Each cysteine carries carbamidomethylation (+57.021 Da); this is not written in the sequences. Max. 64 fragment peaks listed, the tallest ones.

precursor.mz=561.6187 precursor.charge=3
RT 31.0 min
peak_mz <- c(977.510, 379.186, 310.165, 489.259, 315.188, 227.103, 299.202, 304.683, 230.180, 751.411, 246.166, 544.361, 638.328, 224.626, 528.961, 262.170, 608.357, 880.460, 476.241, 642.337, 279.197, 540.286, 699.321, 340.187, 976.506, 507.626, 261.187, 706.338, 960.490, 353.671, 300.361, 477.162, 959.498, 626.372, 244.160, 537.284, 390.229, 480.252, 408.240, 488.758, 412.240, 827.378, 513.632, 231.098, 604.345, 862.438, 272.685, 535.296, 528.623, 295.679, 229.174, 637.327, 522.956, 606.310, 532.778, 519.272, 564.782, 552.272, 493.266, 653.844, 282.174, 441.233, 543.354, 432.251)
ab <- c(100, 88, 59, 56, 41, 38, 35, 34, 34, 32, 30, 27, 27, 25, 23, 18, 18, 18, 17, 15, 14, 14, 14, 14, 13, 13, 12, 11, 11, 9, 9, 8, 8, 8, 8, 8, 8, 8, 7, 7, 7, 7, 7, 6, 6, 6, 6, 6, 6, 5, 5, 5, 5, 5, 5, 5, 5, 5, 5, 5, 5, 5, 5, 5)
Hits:
#1 R[Label:13C(6)]M[Oxidation]S[Phospho]PK[Label:2H(4)]PELTEEQK[Label:2H(4)]: very high
Matched intensity: 74%
From protein: Centrin-2 (CETN2, P41208)
Residues: 18-30
Order taken from the database: R1-M2, P4-K5, Q12-K13
Explained peaks:
279.197 → y2
408.240 → y3
537.284 → y4
638.328 → y5
751.411 → y6
880.460 → y7
977.510 → y8
489.259 → y8^2
310.165 → b2
477.162 → b3
706.338 → b5
353.671 → b5^2
261.187 → y2-H2O
262.170 → y2-NH3
390.229 → y3-H2O
519.272 → y4-H2O
862.438 → y7-H2O
959.498 → y8-H2O
960.490 → y8-NH3
480.252 → y8-H2O^2
246.166 → b2-CH4SO
379.186 → b3-H3PO4
476.241 → b4-H3PO4
608.357 → b5-H3PO4
642.337 → b5-CH4SO
304.683 → b5-H3PO4^2
564.782 → b9-H2O^2
653.844 → b11-H3PO4^2
282.174 → a2
528.961 → p-H3PO4^3
540.286 → p-CH4SO^3
227.103 → internal PE
230.180 → internal PK[Label:2H(4)]
231.098 → internal TE
340.187 → internal PEL
441.233 → internal PELT
699.321 → internal PELTEE

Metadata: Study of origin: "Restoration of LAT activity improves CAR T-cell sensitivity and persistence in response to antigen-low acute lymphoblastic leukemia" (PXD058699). Material from Homo sapiens was analysed. Sample conditions: strain: Jurkat (CD22BBz CAR clone) co-incubated with NALM6; material: cells; time: 15 min co-incubation; extract: phosphopeptides (TiO2 and Fe-NTA enrichment); fraction: high pH fraction 11. enzyme=trypsin. The measurements used Q Exactive HF-X as the mass spectrometer and HCD for fragmentation.